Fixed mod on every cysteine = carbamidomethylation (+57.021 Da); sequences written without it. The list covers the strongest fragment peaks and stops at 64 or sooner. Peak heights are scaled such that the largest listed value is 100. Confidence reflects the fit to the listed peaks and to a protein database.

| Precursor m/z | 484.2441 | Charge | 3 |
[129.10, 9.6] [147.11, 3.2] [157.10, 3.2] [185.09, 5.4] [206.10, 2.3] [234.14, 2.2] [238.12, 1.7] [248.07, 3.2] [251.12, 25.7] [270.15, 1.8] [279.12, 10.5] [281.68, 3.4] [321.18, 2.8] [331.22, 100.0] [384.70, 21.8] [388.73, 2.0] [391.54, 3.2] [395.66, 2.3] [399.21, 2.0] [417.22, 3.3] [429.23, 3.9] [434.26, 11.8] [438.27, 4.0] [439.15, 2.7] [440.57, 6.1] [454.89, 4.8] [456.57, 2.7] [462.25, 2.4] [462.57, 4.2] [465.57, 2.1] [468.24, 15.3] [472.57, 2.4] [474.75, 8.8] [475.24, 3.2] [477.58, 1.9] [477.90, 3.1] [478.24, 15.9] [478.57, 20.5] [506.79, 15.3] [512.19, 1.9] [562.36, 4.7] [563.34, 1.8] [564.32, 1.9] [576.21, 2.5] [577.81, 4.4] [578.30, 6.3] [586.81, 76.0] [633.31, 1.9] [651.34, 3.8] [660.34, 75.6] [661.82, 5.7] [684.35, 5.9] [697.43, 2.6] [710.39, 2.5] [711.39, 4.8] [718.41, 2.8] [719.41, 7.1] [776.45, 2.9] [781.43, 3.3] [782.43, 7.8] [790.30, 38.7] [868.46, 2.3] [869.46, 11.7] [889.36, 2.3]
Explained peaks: 147.11: y1 +K | 234.14: y2 +S | 321.18: y3 +S | 434.26: y4 +I | 562.36: y5 +K | 281.68: y5 2+ | 331.22: y6 2+ +V | 776.45: y7 +D | 388.73: y7 2+ | 438.27: y8 2+ +V | 506.79: y9 2+ +H | 586.81: y10 2+ +C | 391.54: y10 3+ | 660.34: y11 2+ +F | 440.57: y11 3+ | 279.12: b2 +MF | 439.15: b3 +C | 576.21: b4 +H | 790.30: b6 +VD | 395.66: b6 2+ | 129.10: y1-H2O | 577.81: y10-H2O 2+ | 578.30: y10-NH3 2+ | 651.34: y11-H2O 2+ | 251.12: a2 | 478.24: precursor-H2O 3+ | 478.57: precursor-NH3 3+ | 512.19: int(CHVD)
Peptide: MFCHVDVKISSK, probability 0.99
Modified residues: only the fixed ones; Calculated mass: 1449.7108 Da; Intensity explained: 74%; Cleavages seen: 11 of 11; Neutral mass: 1449.710 Da; Residues whose order the peaks leave open: none

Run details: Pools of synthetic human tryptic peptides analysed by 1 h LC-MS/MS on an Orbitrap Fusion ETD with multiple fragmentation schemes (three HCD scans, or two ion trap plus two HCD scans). Fragmentation was done with HCD. The peptides are synthetic standards.